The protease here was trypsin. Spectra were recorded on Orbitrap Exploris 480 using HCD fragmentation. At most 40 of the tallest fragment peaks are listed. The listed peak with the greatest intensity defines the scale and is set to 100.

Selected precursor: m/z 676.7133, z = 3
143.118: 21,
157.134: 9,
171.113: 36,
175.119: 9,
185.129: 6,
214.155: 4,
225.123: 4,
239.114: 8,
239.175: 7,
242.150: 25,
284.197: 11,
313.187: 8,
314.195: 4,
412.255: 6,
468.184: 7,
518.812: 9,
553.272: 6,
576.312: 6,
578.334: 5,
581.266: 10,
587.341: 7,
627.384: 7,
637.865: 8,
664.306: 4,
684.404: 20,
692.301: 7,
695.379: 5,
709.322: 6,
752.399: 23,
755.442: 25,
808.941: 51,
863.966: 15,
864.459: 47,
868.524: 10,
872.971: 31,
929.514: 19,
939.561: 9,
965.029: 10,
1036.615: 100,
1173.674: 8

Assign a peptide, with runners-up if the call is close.
VAIQLNDTHPAIAGPELLR (prob. 0.99)

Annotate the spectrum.
ion	m/z
y10+	1036.615
y15++	808.941
y16-NH3++	864.459
b2+	171.113
y16++	872.971
y7+	755.442
int. IQ	242.150
y14++	752.399
a2+	143.118
y6+	684.404
y17++	929.514
y16-H2O++	863.966
b3+	284.197
y8+	868.524
y18++	965.029
y10++	518.812
int. AI-CO	157.134
y9+	939.561
y1+	175.119
int. TH	239.114
int. AIQ	313.187
y11+	1173.674
y12++	637.865
y5+	627.384
y11++	587.341
int. NDTH	468.184
b4+	412.255
int. AI	185.129
y11-H2O++	578.334
y13++	695.379
y5++	314.195
int. IQ-CO	214.155

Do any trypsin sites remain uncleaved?
No, none.

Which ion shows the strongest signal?
m/z 1036.615: y10+, the last 10 residues (PAIAGPELLR), charge 1+.

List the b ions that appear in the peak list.
b2, b3 and b4.